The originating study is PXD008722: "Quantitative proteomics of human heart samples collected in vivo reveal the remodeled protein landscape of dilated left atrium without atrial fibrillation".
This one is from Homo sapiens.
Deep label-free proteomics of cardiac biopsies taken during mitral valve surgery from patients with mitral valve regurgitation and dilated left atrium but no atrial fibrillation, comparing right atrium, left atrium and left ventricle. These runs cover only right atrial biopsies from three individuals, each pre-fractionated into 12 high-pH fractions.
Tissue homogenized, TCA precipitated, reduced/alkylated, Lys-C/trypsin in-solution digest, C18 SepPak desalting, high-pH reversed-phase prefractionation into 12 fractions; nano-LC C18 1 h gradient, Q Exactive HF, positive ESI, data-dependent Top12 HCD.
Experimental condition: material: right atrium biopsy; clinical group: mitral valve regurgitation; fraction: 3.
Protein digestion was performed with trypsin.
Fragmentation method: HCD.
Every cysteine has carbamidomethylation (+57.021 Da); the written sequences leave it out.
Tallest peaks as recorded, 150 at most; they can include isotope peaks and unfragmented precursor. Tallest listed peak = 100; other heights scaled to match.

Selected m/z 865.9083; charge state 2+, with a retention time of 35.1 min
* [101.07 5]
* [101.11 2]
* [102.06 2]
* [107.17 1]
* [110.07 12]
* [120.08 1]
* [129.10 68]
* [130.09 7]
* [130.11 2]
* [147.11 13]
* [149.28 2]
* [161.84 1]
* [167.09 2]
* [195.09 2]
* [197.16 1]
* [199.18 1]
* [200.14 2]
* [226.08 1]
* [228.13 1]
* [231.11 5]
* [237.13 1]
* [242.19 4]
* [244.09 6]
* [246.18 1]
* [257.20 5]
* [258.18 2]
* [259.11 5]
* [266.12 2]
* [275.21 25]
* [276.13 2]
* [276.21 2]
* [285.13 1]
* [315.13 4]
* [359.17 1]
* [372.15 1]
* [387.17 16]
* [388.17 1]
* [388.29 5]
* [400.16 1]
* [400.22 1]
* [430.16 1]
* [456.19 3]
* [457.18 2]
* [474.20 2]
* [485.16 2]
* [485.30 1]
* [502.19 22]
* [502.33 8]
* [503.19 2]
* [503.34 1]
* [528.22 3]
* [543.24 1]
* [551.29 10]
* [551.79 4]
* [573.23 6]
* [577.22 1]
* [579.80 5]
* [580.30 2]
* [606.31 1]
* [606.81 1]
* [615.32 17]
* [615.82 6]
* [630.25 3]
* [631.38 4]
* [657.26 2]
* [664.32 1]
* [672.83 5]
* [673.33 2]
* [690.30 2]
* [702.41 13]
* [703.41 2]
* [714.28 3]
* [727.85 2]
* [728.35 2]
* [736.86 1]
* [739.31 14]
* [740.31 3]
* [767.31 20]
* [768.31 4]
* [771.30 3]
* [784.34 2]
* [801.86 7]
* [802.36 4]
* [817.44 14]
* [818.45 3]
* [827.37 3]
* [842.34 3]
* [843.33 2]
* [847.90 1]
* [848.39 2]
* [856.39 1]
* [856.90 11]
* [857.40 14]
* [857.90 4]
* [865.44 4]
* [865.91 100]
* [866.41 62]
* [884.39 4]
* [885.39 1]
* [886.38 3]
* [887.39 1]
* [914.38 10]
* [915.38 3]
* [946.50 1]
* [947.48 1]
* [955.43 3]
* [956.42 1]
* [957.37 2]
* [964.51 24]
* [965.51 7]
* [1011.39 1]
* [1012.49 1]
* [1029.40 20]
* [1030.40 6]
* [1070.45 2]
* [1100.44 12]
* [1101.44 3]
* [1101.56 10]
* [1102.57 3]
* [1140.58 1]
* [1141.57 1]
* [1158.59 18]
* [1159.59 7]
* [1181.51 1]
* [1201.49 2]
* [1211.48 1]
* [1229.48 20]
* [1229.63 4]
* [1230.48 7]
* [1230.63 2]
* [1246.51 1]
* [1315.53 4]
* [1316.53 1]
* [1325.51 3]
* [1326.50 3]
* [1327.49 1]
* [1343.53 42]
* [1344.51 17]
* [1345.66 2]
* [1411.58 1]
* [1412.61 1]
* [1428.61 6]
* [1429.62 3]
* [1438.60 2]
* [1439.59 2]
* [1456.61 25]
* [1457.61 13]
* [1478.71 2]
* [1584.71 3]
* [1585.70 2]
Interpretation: [Gln->pyro-Glu]-QFQDAGHFDAENIKK [99%]
Chemical formula: C77H111N21O25
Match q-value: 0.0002
Protein match: Spectrin alpha chain, non-erythrocytic 1 (SPTAN1, Q13813)
Residues: 743-757
Protein's organism: Homo sapiens
Order taken from the database: Q1-F2
Labelled peaks: 101.07 = Imm-Q, 101.11 = Imm-K, 102.06 = Imm-E, 110.07 = Imm-H, 120.08 = Imm-F, 129.10 = y1-H2O, 130.09 = y1-NH3, 130.11 = y1-H2O M+1, 147.11 = y1, 167.09 = internal GH-CO, 195.09 = internal GH, 200.14 = internal NI-CO, 228.13 = internal NI, 231.11 = a2, 242.19 = internal IK, 244.09 = internal QD, 257.20 = y2-H2O, 258.18 = y2-NH3, 259.11 = b2, 266.12 = internal AGH, 275.21 = y2, 276.13 = internal FQ, 276.21 = y2 M+1, 285.13 = internal HF, 315.13 = internal QDA, 359.17 = a3, 372.15 = internal QDAG, 387.17 = b3, 388.17 = b3 M+1, 388.29 = y3, 400.16 = internal HFD, 400.22 = y7-H2O++, 430.16 = internal DAEN, 457.18 = internal GHFD, 474.20 = a4, 485.16 = b4-NH3, 485.30 = y4-NH3, 502.19 = b4, 502.33 = y4, 503.19 = b4 M+1, 503.34 = y4 M+1, 551.29 = y9++, 551.79 = y9++ M+1, 573.23 = b5, 579.80 = y10++, 580.30 = y10++ M+1, 606.31 = y11-H2O++, 606.81 = y11-H2O++ M+1, 615.32 = y11++, 615.82 = y11++ M+1, 630.25 = b6, 631.38 = y5, 672.83 = y12++, 673.33 = y12++ M+1, 702.41 = y6, 703.41 = y6 M+1, 727.85 = y13-H2O++, 728.35 = y13-H2O++ M+1, 736.86 = y13++, 739.31 = a7, 740.31 = a7 M+1, 767.31 = b7, 768.31 = b7 M+1, 784.34 = b14-NH3++, 817.44 = y7, 818.45 = y7 M+1, 856.90 = p-H2O++, 857.40 = p-NH3++, 857.90 = p-NH3++ M+1, 865.91 = p++, 866.41 = p++ M+1, 886.38 = a8, 887.39 = a8 M+1, 914.38 = b8, 915.38 = b8 M+1, 946.50 = y8-H2O, 947.48 = y8-NH3, 964.51 = y8, 965.51 = y8 M+1, 1011.39 = b9-H2O, 1029.40 = b9, 1030.40 = b9 M+1, 1100.44 = b10, 1101.44 = b10 M+1, 1101.56 = y9, 1102.57 = y9 M+1, 1140.58 = y10-H2O, 1141.57 = y10-NH3, 1158.59 = y10, 1159.59 = y10 M+1, 1201.49 = a11, 1211.48 = b11-H2O, 1229.48 = b11, 1229.63 = y11, 1230.48 = b11 M+1, 1230.63 = y11 M+1, 1315.53 = a12, 1316.53 = a12 M+1, 1325.51 = b12-H2O, 1326.50 = b12-NH3, 1343.53 = b12, 1428.61 = a13, 1429.62 = a13 M+1, 1438.60 = b13-H2O, 1439.59 = b13-H2O M+1, 1456.61 = b13, 1457.61 = b13 M+1, 1584.71 = b14, 1585.70 = b14 M+1